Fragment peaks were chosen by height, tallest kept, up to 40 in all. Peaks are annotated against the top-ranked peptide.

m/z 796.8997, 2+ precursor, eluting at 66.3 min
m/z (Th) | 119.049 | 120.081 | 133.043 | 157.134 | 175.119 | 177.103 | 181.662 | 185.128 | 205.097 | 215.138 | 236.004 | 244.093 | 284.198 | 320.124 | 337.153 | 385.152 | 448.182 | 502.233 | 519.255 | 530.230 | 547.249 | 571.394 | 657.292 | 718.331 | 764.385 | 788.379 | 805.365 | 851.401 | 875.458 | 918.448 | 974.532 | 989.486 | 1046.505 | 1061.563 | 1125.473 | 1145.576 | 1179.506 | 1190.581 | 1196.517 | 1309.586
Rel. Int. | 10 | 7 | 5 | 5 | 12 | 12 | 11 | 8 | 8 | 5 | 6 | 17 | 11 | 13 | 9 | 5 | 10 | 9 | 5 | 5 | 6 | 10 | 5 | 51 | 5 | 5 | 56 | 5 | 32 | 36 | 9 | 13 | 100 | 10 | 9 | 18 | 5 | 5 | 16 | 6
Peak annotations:
175.119 y1 +R
764.385 y7
851.401 y8 +S
1125.473 y10 +C(+57.02)N
1196.517 y11 +A
1309.586 y12 +I
185.128 b2 +AL
284.198 b3 +V
1145.576 b12
1179.506 y11-NH3
157.134 a2
788.379 prec-NH3(2+)
133.043 C(cam) immonium
Rank 1: ALVIAC(+57.02)NSASSAC(+57.02)LR
Estimated confidence: very high, 99%
Chemical formula: C64H113N21O22S2
Precursor error: +2.4 ppm
Matched intensity: 19%
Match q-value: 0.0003
From protein: Glutamate racemase (murI, P9WPW9)
Observed mass: 1591.785 Da

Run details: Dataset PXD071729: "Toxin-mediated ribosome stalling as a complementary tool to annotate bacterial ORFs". Species: Mycobacterium tuberculosis H37Rv. Protease for the digest: trypsin. The instrument in this experiment was Orbitrap Eclipse.